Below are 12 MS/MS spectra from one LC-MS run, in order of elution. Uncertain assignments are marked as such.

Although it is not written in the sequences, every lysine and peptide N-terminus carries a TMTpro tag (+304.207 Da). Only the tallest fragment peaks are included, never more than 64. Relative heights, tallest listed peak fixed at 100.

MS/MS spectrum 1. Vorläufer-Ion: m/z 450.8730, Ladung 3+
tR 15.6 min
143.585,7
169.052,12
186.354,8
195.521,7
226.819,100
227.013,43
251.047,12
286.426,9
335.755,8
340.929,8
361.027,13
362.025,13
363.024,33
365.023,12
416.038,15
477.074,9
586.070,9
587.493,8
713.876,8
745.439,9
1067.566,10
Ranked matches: no confident match

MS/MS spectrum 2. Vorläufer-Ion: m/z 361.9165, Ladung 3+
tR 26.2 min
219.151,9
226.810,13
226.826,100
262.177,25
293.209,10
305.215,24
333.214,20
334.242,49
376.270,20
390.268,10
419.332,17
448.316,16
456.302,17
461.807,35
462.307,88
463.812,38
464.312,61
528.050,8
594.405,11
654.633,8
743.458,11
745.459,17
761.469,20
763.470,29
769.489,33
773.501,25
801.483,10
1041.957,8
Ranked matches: unknown

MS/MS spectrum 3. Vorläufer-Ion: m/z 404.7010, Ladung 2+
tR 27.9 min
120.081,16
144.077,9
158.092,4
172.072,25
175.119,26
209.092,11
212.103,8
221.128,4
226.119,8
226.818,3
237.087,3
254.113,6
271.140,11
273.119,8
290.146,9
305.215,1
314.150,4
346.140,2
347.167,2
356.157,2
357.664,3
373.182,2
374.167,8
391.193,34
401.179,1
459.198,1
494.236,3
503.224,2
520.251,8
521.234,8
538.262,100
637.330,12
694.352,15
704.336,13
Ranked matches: no reliable match

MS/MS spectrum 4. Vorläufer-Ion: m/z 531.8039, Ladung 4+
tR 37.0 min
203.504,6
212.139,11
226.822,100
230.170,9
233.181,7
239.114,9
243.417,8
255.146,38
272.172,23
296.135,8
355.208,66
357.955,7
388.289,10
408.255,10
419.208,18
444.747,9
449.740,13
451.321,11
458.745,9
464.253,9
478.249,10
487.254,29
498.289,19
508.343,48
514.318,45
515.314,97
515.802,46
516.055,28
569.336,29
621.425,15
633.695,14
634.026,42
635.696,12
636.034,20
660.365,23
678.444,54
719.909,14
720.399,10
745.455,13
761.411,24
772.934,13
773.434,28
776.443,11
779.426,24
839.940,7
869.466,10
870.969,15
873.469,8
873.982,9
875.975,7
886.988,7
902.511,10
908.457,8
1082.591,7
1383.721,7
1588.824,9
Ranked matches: none found

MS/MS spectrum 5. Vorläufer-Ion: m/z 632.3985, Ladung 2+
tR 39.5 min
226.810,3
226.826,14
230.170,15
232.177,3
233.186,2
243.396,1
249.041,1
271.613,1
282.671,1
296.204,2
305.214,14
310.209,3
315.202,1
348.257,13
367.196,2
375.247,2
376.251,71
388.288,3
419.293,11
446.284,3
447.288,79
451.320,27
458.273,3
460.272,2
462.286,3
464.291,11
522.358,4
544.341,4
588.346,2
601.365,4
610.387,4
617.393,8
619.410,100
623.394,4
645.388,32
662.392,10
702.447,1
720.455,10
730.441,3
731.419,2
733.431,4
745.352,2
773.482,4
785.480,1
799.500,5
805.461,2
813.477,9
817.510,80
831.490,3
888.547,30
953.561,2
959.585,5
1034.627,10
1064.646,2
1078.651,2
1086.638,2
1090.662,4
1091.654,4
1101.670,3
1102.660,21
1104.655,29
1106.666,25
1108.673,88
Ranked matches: {"AAPTPAK": "90%"}
Precursor error: -1.5 ppm
Peak annotations:
226.810,3 (n/a)
226.826,14 (n/a)
230.170,15 (n/a)
232.177,3 (n/a)
233.186,2 (n/a)
243.396,1 (n/a)
249.041,1 (n/a)
271.613,1 (n/a)
282.671,1 (n/a)
296.204,2 (n/a)
305.214,14 (intact tag)
310.209,3 (n/a)
315.202,1 (n/a)
348.257,13 (a1)
367.196,2 (internal APTP)
375.247,2 (n/a)
376.251,71 (b1)
388.288,3 (n/a)
419.293,11 (a2)
446.284,3 (n/a)
447.288,79 (b2)
451.320,27 (y1)
458.273,3 (n/a)
460.272,2 (n/a)
462.286,3 (n/a)
464.291,11 (n/a)
522.358,4 (y2)
544.341,4 (b3)
588.346,2 (n/a)
601.365,4 (n/a)
610.387,4 (n/a)
617.393,8 (a4)
619.410,100 (y3)
623.394,4 (parent-H2O^2+)
645.388,32 (b4)
662.392,10 (n/a)
702.447,1 (y4-H2O)
720.455,10 (y4)
730.441,3 (n/a)
731.419,2 (n/a)
733.431,4 (n/a)
745.352,2 (n/a)
773.482,4 (n/a)
785.480,1 (a6)
799.500,5 (y5-H2O)
805.461,2 (n/a)
813.477,9 (b6)
817.510,80 (y5)
831.490,3 (n/a)
888.547,30 (y6)
953.561,2 (n/a)
959.585,5 (n/a)
1034.627,10 (n/a)
1064.646,2 (n/a)
1078.651,2 (n/a)
1086.638,2 (n/a)
1090.662,4 (n/a)
1091.654,4 (n/a)
1101.670,3 (n/a)
1102.660,21 (n/a)
1104.655,29 (n/a)
1106.666,25 (n/a)
1108.673,88 (n/a)

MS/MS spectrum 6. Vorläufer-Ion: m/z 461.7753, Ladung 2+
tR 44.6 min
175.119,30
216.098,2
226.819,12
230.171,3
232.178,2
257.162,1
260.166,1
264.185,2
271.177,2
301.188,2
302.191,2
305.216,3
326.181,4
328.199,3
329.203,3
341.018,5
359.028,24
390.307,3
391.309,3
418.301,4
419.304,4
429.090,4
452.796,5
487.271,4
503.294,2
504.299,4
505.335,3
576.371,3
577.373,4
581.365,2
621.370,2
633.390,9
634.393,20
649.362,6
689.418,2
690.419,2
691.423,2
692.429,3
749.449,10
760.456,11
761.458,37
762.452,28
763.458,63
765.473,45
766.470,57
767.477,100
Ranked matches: none found

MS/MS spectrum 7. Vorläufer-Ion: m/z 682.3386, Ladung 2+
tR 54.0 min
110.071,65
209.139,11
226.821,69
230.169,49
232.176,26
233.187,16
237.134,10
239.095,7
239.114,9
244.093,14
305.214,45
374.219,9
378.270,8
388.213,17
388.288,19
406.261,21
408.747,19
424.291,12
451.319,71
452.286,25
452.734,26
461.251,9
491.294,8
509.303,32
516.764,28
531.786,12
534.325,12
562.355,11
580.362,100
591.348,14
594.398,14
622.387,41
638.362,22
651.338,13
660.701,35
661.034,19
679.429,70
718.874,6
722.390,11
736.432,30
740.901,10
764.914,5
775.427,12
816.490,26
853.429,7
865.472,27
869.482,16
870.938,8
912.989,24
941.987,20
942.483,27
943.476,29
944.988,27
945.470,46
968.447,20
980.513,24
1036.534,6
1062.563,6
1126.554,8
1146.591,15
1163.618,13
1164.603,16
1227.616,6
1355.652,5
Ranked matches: unknown
Some peaks fit a peptide that may have been co-isolated: FGINENM(ox)THVEK/3 at m/z 681.70, with y1 451.319, b2 509.303, y2 580.362, b3 622.387, y3 679.429, b4 736.432, y4 816.490, b5 865.472, b7 1126.554

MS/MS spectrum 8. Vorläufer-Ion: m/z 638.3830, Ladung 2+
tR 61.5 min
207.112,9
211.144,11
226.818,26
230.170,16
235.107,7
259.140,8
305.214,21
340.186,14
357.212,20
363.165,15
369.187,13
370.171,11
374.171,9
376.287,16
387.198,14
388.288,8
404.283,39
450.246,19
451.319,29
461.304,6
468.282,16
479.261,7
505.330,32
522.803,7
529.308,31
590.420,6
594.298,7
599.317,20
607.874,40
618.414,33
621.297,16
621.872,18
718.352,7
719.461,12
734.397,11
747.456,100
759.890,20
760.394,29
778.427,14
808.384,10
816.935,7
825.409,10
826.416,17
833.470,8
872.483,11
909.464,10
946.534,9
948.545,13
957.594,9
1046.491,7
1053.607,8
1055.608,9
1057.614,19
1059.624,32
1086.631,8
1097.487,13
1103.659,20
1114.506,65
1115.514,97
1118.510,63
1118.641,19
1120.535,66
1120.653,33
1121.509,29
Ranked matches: unassigned

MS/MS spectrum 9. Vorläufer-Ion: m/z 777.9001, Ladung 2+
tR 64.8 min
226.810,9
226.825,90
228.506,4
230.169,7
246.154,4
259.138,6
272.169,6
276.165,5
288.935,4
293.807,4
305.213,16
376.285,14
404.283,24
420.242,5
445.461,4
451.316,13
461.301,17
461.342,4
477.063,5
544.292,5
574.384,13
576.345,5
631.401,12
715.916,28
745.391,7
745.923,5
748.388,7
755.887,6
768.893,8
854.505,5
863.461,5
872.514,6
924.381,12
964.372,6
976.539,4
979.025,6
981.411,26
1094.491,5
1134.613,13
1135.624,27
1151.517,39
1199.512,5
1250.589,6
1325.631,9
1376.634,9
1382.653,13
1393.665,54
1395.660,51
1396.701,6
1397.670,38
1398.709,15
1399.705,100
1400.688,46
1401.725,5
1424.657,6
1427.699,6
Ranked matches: no reliable match

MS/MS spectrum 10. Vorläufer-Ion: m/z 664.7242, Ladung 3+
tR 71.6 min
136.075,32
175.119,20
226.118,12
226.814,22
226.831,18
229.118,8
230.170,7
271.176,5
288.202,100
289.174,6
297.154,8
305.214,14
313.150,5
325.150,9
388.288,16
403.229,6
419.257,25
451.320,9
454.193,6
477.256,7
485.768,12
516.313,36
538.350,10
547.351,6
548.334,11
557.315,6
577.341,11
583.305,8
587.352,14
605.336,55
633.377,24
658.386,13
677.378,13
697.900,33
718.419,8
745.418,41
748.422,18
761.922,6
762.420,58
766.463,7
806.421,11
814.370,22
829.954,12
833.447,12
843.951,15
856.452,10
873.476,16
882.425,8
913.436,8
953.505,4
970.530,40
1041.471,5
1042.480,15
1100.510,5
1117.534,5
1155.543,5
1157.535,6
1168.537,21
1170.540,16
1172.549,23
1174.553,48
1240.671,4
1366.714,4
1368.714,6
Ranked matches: no peptide assigned
Some peaks fit a peptide that may have been co-isolated: NWIDKEEYPQSAAIDLR/4 at m/z 664.86, with y1 175.119, y2 288.202, y3 403.229, y4 516.313, y5 587.352, b2 605.336, y6 658.386, b3 718.419, y7 745.418, b4 833.447, y8 873.476, y9 970.530

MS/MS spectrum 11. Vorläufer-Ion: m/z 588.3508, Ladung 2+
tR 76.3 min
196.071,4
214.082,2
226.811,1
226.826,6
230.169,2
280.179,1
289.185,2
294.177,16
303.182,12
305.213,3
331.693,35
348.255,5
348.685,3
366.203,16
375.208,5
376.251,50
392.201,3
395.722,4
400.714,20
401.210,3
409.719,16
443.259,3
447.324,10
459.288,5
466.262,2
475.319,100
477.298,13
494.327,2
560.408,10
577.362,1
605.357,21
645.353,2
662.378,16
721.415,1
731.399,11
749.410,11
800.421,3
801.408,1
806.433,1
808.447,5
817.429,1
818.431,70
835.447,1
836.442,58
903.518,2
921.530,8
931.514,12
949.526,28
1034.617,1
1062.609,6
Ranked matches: not identified

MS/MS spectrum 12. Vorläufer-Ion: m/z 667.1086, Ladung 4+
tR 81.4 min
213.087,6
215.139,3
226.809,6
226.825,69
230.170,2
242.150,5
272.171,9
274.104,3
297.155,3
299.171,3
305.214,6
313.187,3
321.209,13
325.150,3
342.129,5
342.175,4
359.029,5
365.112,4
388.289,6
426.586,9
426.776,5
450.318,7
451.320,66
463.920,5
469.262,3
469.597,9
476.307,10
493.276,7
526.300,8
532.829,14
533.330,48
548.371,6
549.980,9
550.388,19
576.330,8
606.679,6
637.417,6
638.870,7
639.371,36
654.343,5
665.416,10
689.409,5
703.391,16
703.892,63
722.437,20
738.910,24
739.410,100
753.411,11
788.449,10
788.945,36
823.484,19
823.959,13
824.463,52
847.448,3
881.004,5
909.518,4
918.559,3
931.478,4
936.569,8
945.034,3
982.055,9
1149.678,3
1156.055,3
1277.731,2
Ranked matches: no confident match

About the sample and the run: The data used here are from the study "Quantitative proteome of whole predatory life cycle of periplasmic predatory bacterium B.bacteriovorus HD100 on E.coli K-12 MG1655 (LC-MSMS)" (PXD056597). Sampled organism(s): Bdellovibrio bacteriovorus HD100. Digestion: trypsin. Measured on Orbitrap Fusion Lumos.